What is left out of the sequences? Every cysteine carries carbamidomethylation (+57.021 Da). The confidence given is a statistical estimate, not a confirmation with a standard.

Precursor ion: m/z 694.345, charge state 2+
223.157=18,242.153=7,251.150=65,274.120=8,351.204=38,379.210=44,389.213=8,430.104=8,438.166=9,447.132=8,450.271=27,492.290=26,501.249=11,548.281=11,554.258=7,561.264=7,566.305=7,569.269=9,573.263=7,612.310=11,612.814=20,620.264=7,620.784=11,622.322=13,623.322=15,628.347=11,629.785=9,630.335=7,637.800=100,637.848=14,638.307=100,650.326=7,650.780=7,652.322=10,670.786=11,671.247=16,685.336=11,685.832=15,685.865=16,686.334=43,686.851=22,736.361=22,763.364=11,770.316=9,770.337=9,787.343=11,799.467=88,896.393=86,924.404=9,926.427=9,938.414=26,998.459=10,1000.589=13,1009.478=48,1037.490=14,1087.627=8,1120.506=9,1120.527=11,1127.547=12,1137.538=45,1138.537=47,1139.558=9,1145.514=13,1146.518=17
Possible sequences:
  IHQICNGDVFGK | 99%
Modified residues: only the fixed ones
Share of listed intensity explained: 59%
Measured neutral mass: 1386.675 Da
Specificity: one end was not made by the enzyme
Order taken from the database: G7-D8, F10-K12
Peak assignments: 223.157: a2+; 251.150: b2+; 274.120: int IC; 351.204: y3+; 379.210: b3+; 447.132: int CNGD; 450.271: y4+; 492.290: b4+; 569.269: y10++; 622.322: y6+; 637.800: y11++; 638.307: y11++ 13C; 652.322: b5+; 685.336: precursor-H2O++; 685.832: precursor-NH3++; 736.361: y7+; 896.393: y8+; 938.414: b8+; 1009.478: y9+; 1037.490: b9+; 1120.506: y10-NH3+; 1137.538: y10+; 1138.537: y10+ 13C

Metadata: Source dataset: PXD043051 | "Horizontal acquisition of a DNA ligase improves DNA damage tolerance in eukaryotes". The sample was sourced from Adineta vaga. Proteins were cut into peptides with trypsin. MS/MS acquired on timsTOF Pro.